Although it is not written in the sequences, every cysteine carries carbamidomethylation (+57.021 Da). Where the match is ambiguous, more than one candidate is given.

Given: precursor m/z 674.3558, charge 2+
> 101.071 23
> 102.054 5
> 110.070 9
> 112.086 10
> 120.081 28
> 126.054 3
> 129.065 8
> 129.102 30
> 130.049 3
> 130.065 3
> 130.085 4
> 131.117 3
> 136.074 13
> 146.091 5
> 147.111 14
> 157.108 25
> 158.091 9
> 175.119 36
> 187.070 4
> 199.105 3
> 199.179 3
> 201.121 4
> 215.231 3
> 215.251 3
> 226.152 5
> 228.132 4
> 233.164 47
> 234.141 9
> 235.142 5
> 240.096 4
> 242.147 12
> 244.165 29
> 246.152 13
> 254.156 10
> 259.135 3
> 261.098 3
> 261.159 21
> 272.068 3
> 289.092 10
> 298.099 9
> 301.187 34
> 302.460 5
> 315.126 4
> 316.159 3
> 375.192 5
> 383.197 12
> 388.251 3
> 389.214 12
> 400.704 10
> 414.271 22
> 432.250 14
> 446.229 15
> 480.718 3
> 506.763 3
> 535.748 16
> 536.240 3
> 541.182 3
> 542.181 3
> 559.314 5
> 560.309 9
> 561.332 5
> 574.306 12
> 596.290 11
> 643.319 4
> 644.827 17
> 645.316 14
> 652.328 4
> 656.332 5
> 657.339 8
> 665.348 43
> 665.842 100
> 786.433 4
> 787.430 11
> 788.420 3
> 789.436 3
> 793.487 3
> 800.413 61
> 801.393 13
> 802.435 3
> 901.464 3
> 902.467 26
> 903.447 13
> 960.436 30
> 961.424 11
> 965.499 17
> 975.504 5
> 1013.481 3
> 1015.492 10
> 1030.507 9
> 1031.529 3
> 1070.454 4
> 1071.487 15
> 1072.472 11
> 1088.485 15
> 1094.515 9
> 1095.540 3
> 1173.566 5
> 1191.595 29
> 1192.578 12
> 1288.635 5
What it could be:
1) RPEYELNLGTR - 0.99
Modifications: none | Elemental formula: C58H94N18O19 | Monoisotopic mass: 1346.6943 Da | Intensity explained: 29% | Backbone bonds with an ion: 6 of 10 | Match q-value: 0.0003 | Protein match: Serpin domain-containing protein (A0A7M7H4H3) | Location: 115-125 | Measured neutral mass: 1346.697 Da
Interpreted peaks: [(102.05, "imm(E)"), (112.09, "imm(R-17)"), (136.07, "imm(Y)"), (157.11, "y1-18"), (158.09, "y1-17"), (175.12, "y1"), (254.16, "b2"), (259.14, "y2-17"), (316.16, "y3-17"), (383.20, "b3"), (560.31, "y5"), (596.29, "y10^2+"), (665.35, "prec-18^2+"), (665.84, "prec-17^2+"), (802.44, "y7"), (965.50, "y8"), (1173.57, "b10"), (1191.60, "y10")]
Likely also present: EGEQDINLAEAR, charge 2, m/z 672.82; its peaks: b2 187.07, y2 246.15, y3 375.19, y4 446.23, y5 559.31, y8 901.46

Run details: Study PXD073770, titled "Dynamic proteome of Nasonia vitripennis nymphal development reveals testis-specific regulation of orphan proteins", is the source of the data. Organism: Nasonia vitripennis. The protease used was trypsin. Spectra from Q Exactive HF.